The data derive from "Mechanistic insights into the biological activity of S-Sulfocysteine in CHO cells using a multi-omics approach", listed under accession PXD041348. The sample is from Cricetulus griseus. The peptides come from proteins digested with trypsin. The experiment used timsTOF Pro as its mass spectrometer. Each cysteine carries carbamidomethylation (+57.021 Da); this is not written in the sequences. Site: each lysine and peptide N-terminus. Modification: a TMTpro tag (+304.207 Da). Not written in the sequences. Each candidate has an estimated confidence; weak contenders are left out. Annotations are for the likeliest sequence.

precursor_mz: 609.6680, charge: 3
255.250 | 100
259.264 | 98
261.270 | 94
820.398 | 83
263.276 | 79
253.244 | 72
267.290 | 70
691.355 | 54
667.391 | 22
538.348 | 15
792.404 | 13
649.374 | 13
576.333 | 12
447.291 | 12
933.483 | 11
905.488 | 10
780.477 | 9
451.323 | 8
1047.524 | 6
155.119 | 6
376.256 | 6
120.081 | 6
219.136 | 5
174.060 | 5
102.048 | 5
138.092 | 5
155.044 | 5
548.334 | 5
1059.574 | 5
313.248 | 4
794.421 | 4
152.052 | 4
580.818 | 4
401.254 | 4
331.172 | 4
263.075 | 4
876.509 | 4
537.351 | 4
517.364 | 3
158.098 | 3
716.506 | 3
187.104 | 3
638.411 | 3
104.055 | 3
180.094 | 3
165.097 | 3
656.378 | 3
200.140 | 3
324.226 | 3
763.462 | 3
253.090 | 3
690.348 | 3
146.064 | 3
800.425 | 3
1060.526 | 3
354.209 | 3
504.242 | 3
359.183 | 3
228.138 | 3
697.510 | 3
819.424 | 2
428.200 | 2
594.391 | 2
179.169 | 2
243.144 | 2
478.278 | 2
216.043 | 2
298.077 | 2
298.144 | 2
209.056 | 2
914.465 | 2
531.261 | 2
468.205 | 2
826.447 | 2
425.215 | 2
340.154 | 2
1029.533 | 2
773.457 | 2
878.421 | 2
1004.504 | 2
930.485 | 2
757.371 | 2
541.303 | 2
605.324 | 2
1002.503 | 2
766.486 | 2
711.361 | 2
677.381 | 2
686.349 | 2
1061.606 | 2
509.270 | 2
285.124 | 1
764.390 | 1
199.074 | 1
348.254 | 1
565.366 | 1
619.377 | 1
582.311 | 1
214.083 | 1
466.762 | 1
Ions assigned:
451.323  y1+ +K
538.348  y2+ +S
667.391  y3+ +E
780.477  y4+ +I
376.256  b1+ +A
447.291  b2+ +A
576.333  b3+ +E
691.355  b4+ +D
820.398  b5+ +E
933.483  b6+ +L
1047.524  b7+ +N
649.374  y3-H2O+
763.462  y4-NH3+
876.509  y5-H2O+
1029.533  b7-H2O+
348.254  a1+
548.334  a3+
792.404  a5+
905.488  a6+
Proposed sequence: AAEDELNIESK (0.99)
Backbone bonds with an ion: 10 of 10 | Observed mass: 1825.982 Da